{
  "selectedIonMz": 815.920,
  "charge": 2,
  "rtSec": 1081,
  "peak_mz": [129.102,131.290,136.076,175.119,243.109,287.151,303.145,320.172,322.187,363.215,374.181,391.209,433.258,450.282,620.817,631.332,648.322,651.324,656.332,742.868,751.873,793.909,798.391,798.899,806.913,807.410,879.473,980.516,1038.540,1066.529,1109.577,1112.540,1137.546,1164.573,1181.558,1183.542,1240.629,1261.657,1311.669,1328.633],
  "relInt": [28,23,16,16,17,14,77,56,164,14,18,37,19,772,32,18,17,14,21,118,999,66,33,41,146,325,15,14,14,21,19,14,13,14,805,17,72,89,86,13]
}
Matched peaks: y3 +FRK at 450.282; y7 at 879.473; y8 +T at 980.516; y10 +PY at 1240.629; y10++ at 620.817; y11 +A at 1311.669; y11++ at 656.332; b2 +YR at 320.172; b3 +A at 391.209; b5 +PY at 651.324; b9 at 1066.529; b10 +D at 1181.558; b11 +F at 1328.633; b12++ +R at 742.868; y1-H2O at 129.102; y3-NH3 at 433.258; b2-NH3 at 303.145; b3-NH3 at 374.181; a3 at 363.215; a9 at 1038.540; precursor-H2O++ at 806.913; precursor-NH3++ at 807.410; Y immonium at 136.076
Candidate: YRAPYTTNVDFRK
Confidence: 0.99
Other contenders: none
Explained intensity: 63%
Protein: Succinate CoA transferase (Amuc_0206, B2UMA1)
Measured neutral mass: 1629.825 Da
Order taken from the database: Y1-R2, P4-Y5, T7-V9

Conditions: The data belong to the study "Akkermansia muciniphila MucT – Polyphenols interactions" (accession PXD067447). Sample species: Akkermansia muciniphila ATCC BAA-835. Sample details: strain: MucT (ATCC BAA-835); material: cells; medium: basal medium; treatment: vehicle control; time: 12 h. Protease used: trypsin. Instrument: Orbitrap Exploris 480 (fragmentation by HCD).